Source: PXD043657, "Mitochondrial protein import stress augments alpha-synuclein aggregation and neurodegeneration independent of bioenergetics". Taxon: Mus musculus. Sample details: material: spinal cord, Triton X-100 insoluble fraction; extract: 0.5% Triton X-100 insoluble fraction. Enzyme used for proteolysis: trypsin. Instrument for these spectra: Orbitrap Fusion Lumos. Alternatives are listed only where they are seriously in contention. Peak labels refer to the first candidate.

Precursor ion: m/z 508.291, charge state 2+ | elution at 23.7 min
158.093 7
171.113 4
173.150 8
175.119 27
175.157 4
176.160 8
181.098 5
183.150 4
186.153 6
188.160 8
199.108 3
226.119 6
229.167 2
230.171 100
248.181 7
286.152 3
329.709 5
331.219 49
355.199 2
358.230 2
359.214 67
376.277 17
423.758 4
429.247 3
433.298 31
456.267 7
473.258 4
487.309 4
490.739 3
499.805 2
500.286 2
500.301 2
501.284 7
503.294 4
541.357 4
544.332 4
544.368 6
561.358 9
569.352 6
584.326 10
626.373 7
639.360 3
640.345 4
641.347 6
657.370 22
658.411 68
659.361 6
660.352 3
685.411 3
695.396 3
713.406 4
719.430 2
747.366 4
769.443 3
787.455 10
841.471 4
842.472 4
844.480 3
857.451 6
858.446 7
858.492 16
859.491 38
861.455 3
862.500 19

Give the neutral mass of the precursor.
First m/z − 1.00728, then × 2: 1014.567 Da.

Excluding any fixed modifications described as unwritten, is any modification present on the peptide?
Yes. Modification list: a TMT 6/10/11-plex tag on the N-terminus.

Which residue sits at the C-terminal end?
It is arginine (R).

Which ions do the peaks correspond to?
175.119  y1 +R
657.370  y6
359.214  b1 +[TMT6plex]-E
456.267  b2 +P
569.352  b3 +L
626.373  b4 +G
713.406  b5 +S
841.471  b6 +Q
158.093  y1-NH3
286.152  y2-NH3
639.360  y6-H2O
640.345  y6-NH3
695.396  b5-H2O
331.219  a1
541.357  a3
685.411  a5
355.199  int PLGS
230.171  whole tag

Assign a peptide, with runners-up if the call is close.
[TMT6plex]-EPLGSQR
Match confidence: 99%

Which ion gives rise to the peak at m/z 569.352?
m/z 569.352 corresponds to b3, i.e. the first 3 residues (EPL), charge 1+.

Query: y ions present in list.
y1 and y6.

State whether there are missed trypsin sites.
Count: 0.